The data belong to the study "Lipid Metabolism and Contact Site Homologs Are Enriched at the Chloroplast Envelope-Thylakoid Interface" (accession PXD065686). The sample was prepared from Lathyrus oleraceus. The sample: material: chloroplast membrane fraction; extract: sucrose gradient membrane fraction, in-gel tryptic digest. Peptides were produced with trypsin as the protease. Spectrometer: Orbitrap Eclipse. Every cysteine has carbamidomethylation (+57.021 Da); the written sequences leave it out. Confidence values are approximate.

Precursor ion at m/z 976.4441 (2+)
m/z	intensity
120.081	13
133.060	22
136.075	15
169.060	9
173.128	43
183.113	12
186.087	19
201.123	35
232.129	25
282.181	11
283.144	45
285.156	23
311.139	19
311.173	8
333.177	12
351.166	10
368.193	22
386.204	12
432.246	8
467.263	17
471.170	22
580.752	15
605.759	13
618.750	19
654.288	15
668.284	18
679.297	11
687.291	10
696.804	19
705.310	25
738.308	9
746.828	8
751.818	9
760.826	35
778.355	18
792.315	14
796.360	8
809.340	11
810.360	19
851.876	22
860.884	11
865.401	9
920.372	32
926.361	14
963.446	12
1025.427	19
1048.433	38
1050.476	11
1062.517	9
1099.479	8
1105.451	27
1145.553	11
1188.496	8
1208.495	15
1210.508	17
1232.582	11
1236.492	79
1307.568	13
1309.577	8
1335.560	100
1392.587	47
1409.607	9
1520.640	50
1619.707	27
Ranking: {"FYCSPHQGAGMVGQVTVN": "very strong"}
Calculated mass: 1950.8717 Da
Mass error: +1.0 ppm
Intensity explained: 70%
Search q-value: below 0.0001
Protein: Plastocyanin, chloroplastic (PETE, P16002)
Position in protein: 151-168
Species: Pisum sativum
Neutral mass: 1950.874 Da
Order not fixed by the main ion series: F1-Y2, S4-H6, G8-A9
Peak annotations: y1+ +N = 133.060, y2+ +V = 232.129, y3+ +T = 333.177, y4+ +V = 432.246, b2+ +FY = 311.139, b3+ +C = 471.170, b6+ +SPH = 792.315, b7+ +Q = 920.372, b9+ +GA = 1048.433, b10+ +G = 1105.451, b11+ +M = 1236.492, b11++ = 618.750, b12+ +V = 1335.560, b12++ = 668.284, b13+ +G = 1392.587, b14+ +Q = 1520.640, b14++ = 760.826, b15+ +V = 1619.707, b15++ = 810.360, b16++ +T = 860.884, b14-H2O++ = 751.818, b16-H2O++ = 851.876, a2+ = 283.144, a11+ = 1208.495, a12+ = 1307.568, VT-CO internal = 173.128, VT-H2O internal = 183.113, QG internal = 186.087, VT internal = 201.123, VGQ internal = 285.156, GQVT internal = 386.204, imm. F = 120.081, imm. Y = 136.075